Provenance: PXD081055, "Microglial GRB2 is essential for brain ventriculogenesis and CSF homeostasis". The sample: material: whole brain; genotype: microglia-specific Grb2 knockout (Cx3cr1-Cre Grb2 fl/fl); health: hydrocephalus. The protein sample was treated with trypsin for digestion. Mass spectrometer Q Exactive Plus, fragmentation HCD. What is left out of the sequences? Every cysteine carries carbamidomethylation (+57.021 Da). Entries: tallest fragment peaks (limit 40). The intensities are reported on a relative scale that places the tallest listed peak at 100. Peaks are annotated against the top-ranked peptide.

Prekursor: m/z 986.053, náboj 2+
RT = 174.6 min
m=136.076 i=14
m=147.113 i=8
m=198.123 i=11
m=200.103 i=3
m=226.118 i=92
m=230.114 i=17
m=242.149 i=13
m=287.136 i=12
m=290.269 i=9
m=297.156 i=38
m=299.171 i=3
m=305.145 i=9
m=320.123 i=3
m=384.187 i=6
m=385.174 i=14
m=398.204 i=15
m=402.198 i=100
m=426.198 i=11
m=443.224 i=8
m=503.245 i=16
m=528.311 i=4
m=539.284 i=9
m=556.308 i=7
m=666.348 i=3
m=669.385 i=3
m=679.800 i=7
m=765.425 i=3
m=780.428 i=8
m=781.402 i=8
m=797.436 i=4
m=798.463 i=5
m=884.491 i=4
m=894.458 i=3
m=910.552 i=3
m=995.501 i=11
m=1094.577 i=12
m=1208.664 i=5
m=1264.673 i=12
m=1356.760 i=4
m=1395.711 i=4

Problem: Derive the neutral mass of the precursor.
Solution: 1970.091 Da, from (m/z − 1.00728) × 2.

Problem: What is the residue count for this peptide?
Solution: Peptide length = 19 residues.

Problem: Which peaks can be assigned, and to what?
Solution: 305.145 [y3] | 402.198 [y4] | 503.245 [y5] | 242.149 [b2] | 299.171 [b3] | 443.224 [b5] | 556.308 [b6] | 669.385 [b7] | 287.136 [y3-H2O] | 384.187 [y4-H2O] | 385.174 [y4-NH3] | 426.198 [b5-NH3] | 539.284 [b6-NH3] | 780.428 [b8-NH3] | 528.311 [a6] | 198.123 [PQ-CO internal] | 200.103 [QA internal] | 226.118 [PQ internal] | 297.156 [PQA internal] | 398.204 [TPQA internal]

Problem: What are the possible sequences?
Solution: IQGSGILQLFANLLTPQAS
Probability correct: 99%

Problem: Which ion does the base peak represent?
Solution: That peak, m/z 402.198, is y4: the last 4 residues (PQAS), charge 1+.

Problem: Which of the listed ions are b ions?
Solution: b2, b3, b5, b6 and b7.

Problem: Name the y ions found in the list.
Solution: y3, y4 and y5.